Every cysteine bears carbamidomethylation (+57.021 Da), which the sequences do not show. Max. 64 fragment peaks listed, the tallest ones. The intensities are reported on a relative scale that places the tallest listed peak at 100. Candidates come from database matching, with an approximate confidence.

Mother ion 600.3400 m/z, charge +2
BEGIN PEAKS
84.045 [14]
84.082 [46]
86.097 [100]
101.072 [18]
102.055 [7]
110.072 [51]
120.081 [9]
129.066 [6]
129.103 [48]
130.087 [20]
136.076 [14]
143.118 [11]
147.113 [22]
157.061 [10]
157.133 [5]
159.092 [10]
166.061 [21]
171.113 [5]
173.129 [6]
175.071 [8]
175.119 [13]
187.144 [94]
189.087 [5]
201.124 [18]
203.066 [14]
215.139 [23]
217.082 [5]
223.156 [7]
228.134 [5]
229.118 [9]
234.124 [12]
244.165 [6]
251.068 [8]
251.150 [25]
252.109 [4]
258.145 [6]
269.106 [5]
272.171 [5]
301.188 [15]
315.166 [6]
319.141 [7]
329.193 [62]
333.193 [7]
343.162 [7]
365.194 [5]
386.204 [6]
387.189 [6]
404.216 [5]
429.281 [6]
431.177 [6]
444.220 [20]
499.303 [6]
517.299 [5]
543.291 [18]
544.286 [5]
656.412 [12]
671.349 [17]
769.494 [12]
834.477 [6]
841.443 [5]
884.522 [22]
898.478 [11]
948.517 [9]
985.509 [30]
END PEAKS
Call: IHNFGLIQEK via the M+1 peak
Posterior probability: 85%
Not ruled out: TLSGGIKVN[Deamidated]GPR (10%)
Another sequence also explains some of the peaks.
Molecular formula: C55H87N15O15
Calculated mass: 1197.6506 Da
Explained intensity: 43%
Neutral mass: 1198.665 Da (M+1 peak)
Residues whose order the peaks leave open: F4-L6, Q8-E9
Fragment annotation under the best match: 147.11 y1, 404.22 y3, 517.30 y4, 834.48 y7, 948.52 y8, 543.29 y9 2+, 251.15 b2, 365.19 b3, 129.10 y1-H2O, 130.09 y1-NH3, 258.15 y2-H2O, 386.20 y3-H2O, 387.19 y3-NH3, 223.16 a2, 319.14 internal NFG, 84.05 E-H2O immonium, 84.08 K-NH3 immonium, 86.10 L/I immonium, 101.07 Q immonium, 102.06 E immonium, 110.07 H immonium, 120.08 F immonium

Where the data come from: The analysed material came from Homo sapiens. Sample details: material: colon mucosa biopsy (sigmoid); clinical group: ulcerative colitis (non-inflamed tissue); method: nanoLC C18, Q Exactive Plus, positive DDA, label-free. The digesting enzyme was trypsin. The method of fragmentation was HCD.